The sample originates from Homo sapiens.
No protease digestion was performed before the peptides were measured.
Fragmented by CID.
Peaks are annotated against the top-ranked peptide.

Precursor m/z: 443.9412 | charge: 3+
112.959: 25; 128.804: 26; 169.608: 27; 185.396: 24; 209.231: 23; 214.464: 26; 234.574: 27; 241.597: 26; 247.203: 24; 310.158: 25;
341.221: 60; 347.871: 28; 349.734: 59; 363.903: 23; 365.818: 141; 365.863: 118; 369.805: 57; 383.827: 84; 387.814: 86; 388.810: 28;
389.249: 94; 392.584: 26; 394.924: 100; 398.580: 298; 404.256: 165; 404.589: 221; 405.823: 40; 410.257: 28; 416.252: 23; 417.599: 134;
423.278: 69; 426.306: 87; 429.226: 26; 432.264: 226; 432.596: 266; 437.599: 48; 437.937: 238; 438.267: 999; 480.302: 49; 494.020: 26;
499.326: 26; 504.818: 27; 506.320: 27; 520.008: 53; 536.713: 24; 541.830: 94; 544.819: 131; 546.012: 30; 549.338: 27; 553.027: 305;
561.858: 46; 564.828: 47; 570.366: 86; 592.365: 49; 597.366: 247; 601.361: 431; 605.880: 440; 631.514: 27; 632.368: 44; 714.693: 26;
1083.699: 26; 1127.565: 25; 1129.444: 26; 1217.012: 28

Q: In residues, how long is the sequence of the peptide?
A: The peptide has 12 residues.

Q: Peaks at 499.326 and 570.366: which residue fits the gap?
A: The match is alanine (A): gap 71.040, residue mass 71.037.

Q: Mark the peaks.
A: 341.221 b6-NH3^2, 349.734 b6^2, 416.252 y8^2, 437.937 precursor-H2O^3, 438.267 precursor-NH3^3, 480.302 y9^2, 499.326 b4, 504.818 b9-H2O^2, 544.819 y10^2, 561.858 b10-NH3^2, 570.366 b5, 592.365 y11-H2O^2, 597.366 b11-NH3^2, 601.361 y11^2, 605.880 b11^2, 632.368 y6

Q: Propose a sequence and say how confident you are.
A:
  KLEKAKAKELAT (99%)

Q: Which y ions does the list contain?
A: y6, y8, y9, y10 and y11.

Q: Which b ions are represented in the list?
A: b4, b5, b6 and b11.

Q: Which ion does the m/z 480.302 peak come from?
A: The signal at m/z 480.302 corresponds to y9^2, namely the last 9 residues (KAKAKELAT), charge 2+.